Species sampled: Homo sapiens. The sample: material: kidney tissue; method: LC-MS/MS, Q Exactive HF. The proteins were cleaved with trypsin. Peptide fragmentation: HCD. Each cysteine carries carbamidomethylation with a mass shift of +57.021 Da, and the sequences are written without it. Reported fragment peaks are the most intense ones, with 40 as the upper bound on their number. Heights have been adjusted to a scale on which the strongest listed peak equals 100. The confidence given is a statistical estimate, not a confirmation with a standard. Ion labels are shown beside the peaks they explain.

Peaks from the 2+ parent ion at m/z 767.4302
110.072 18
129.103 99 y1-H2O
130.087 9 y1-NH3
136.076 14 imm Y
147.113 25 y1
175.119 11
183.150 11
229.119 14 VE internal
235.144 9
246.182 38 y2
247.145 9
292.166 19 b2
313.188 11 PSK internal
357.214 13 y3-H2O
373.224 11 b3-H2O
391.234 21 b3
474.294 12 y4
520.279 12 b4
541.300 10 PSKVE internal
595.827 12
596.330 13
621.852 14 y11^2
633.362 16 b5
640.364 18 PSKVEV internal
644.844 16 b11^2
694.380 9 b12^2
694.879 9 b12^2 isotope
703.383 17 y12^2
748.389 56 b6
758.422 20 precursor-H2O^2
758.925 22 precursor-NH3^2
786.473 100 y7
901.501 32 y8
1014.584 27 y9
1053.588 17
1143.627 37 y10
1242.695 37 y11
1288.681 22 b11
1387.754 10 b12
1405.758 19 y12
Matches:
1. KYVELDPSKVEVK (confidence 99%)
Mods: none
Theoretical neutral mass: 1532.8450 Da
Mass error: +0.5 ppm
Backbone bonds with an ion: 9 of 12
Observed mass: 1532.846 Da